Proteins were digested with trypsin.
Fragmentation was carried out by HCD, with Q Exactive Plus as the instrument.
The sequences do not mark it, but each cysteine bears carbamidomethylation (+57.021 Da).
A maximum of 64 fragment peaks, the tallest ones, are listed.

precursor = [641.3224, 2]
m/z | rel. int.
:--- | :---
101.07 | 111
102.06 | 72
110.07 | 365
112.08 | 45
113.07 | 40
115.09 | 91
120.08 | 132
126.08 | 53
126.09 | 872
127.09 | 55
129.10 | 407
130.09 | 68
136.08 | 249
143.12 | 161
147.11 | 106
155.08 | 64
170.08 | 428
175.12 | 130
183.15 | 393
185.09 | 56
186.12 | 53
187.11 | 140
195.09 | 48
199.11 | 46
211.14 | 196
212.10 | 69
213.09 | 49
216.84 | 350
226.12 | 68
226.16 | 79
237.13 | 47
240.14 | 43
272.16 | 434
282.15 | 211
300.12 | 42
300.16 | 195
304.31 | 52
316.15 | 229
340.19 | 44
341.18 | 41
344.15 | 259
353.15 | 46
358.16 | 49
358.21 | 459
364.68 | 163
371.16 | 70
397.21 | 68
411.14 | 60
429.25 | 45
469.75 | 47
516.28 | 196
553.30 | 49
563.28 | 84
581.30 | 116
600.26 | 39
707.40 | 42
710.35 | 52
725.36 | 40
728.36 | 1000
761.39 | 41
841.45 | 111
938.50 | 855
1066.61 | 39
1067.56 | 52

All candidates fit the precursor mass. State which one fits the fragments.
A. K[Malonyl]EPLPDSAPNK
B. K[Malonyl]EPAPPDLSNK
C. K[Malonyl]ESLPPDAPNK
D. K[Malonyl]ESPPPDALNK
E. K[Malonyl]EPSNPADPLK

A
Matching the b and y ions to the spectrum gives 10 for A, 6 for B, 7 for C, 5 for D and 7 for E.

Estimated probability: 0.99
Assigned peaks:
728.36 → y7
938.50 → y9
358.21 → y3
129.10 → y1-H2O
344.15 → b2
516.28 → y5
364.68 → y7++
187.11 → a1
581.30 → internal-PLPDSA
841.45 → y8
147.11 → y1
102.06 → E immonium
371.16 → internal-PDSA
130.09 → y1-NH3
710.35 → y7-H2O
469.75 → y9++
429.25 → y4
340.19 → y3-H2O
300.12 → internal-PDS
341.18 → y3-NH3